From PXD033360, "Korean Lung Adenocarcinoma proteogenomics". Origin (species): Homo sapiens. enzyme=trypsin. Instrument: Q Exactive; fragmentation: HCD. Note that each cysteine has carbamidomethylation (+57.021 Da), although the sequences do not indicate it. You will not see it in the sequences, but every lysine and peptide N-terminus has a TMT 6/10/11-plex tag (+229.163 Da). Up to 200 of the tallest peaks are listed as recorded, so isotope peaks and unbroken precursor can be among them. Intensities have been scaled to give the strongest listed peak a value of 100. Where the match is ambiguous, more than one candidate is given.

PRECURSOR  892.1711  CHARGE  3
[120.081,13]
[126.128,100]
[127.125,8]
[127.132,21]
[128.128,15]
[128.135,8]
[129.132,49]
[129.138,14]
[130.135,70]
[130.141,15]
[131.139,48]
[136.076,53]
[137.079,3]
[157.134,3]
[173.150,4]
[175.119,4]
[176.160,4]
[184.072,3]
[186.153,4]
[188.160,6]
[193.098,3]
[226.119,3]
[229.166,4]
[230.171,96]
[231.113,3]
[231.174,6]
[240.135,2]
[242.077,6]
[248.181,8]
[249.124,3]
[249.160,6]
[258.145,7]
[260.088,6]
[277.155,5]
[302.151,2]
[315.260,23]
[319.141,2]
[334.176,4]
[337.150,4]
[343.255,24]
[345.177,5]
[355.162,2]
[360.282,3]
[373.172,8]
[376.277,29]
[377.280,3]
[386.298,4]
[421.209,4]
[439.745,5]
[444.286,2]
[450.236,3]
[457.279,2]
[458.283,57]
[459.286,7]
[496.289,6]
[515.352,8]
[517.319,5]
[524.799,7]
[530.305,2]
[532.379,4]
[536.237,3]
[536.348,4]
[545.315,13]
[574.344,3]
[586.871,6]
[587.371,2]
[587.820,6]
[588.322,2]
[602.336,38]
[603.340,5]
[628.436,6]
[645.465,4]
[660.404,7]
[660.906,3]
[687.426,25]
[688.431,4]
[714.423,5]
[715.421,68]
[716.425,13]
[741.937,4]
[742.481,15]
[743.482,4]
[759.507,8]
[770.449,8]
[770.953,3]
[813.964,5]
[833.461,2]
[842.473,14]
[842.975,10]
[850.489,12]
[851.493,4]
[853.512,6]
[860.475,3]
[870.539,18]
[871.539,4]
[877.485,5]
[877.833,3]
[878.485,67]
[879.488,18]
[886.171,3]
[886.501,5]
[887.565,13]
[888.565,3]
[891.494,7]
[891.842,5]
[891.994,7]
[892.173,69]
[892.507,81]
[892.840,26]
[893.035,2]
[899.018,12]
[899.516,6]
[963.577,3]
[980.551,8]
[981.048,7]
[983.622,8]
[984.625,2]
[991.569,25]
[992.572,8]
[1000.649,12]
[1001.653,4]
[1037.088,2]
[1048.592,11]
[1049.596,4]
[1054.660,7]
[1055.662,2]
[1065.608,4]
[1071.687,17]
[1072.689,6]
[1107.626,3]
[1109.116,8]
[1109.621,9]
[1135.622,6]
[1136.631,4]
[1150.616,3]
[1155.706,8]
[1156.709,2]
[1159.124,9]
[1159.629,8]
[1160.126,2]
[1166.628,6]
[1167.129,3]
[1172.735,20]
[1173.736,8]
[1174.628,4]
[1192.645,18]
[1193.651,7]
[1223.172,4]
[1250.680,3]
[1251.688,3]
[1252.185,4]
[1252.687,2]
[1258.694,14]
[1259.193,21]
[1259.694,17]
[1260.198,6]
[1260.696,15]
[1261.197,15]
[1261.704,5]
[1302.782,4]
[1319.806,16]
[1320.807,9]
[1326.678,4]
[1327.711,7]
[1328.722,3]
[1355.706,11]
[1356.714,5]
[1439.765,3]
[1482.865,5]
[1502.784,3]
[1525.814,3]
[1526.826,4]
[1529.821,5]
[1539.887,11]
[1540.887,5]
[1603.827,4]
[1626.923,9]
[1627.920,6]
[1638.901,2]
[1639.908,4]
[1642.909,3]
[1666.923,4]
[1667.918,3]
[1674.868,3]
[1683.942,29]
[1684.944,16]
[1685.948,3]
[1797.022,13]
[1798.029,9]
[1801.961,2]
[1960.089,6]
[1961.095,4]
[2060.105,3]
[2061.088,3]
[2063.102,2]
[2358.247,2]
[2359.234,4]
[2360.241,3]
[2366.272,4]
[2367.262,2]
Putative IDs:
- IDSGLYLGSGYFTAIQNLRK 99%
Calculated mass: 2673.4896 Da; Protein's organism: Homo sapiens; Neutral mass: 2673.491 Da; Residues the ladder does not order: none
Annotated peaks: 376.28 -> y1 | 532.38 -> y2 | 645.47 -> y3 | 759.51 -> y4 | 887.57 -> y5 | 444.29 -> y5 2+ | 1000.65 -> y6 | 1071.69 -> y7 | 536.35 -> y7 2+ | 1172.74 -> y8 | 586.87 -> y8 2+ | 1319.81 -> y9 | 660.40 -> y9 2+ | 1482.87 -> y10 | 741.94 -> y10 2+ | 1539.89 -> y11 | 770.45 -> y11 2+ | 1626.92 -> y12 | 813.96 -> y12 2+ | 1683.94 -> y13 | 842.47 -> y13 2+ | 1797.02 -> y14 | 899.02 -> y14 2+ | 1960.09 -> y15 | 980.55 -> y15 2+ | 1037.09 -> y16 2+ | 1065.61 -> y17 2+ | 1109.12 -> y18 2+ | 1166.63 -> y19 2+ | 343.26 -> b1 | 458.28 -> b2 | 545.32 -> b3 | 602.34 -> b4 | 715.42 -> b5 | 878.49 -> b6 | 991.57 -> b7 | 1048.59 -> b8 | 1135.62 -> b9 | 1192.65 -> b10 | 1355.71 -> b11 | 1502.78 -> b12 | 1603.83 -> b13 | 1674.87 -> b14 | 515.35 -> y2-NH3 | 628.44 -> y3-NH3 | 742.48 -> y4-NH3 | 870.54 -> y5-NH3 | 983.62 -> y6-NH3 | 1054.66 -> y7-NH3 | 1155.71 -> y8-NH3 | 1302.78 -> y9-NH3 | 1666.92 -> y13-NH3 | 860.48 -> b6-H2O | 1174.63 -> b10-H2O | 315.26 -> a1 | 517.32 -> a3 | 574.34 -> a4 | 687.43 -> a5 | 850.49 -> a6 | 963.58 -> a7 | 1107.63 -> a9 | 1327.71 -> a11 | 886.17 -> parent-H2O 3+ | 892.17 -> parent 3+ | 231.11 -> int. FT-H2O | 240.14 -> int. SGL-H2O | 242.08 -> int. DSG-H2O | 249.12 -> int. FT | 249.16 -> int. LY-CO | 258.15 -> int. SGL | 260.09 -> int. DSG | 277.16 -> int. LY | 334.18 -> int. GLY | 373.17 -> int. DSGL | 421.21 -> int. SGLY | 120.08 -> imm(F) | 136.08 -> imm(Y) | 230.17 -> whole tag | 126.13 -> tag reporter | 127.13 -> tag reporter | 127.13 -> tag reporter | 128.13 -> tag reporter | 128.14 -> tag reporter | 129.13 -> tag reporter | 129.14 -> tag reporter | 130.14 -> tag reporter | 130.14 -> tag reporter | 131.14 -> tag reporter | 137.08 -> imm(Y) 13C | 231.17 -> whole tag 13C | 377.28 -> y1 13C | 459.29 -> b2 13C | 587.37 -> y8 2+ 13C | 603.34 -> b4 13C | 660.91 -> y9 2+ 13C | 688.43 -> a5 13C | 716.43 -> b5 13C | 743.48 -> y4-NH3 13C | 770.95 -> y11 2+ 13C | 842.98 -> y13 2+ 13C | 851.49 -> a6 13C | 871.54 -> y5-NH3 13C | 879.49 -> b6 13C | 886.50 -> parent-H2O 3+ 13C | 888.57 -> y5 13C | 892.51 -> parent 3+ 13C | 892.84 -> parent 3+ 13C2 | 899.52 -> y14 2+ 13C | 981.05 -> y15 2+ 13C | 984.63 -> y6-NH3 13C | 992.57 -> b7 13C | 1001.65 -> y6 13C | 1049.60 -> b8 13C | 1055.66 -> y7-NH3 13C | 1072.69 -> y7 13C | 1109.62 -> y18 2+ 13C | 1136.63 -> b9 13C | 1156.71 -> y8-NH3 13C | 1167.13 -> y19 2+ 13C | 1173.74 -> y8 13C | 1193.65 -> b10 13C | 1320.81 -> y9 13C | 1328.72 -> a11 13C | 1356.71 -> b11 13C | 1540.89 -> y11 13C | 1627.92 -> y12 13C | 1667.92 -> y13-NH3 13C | 1684.94 -> y13 13C | 1685.95 -> y13 13C2 | 1798.03 -> y14 13C | 1961.10 -> y15 13C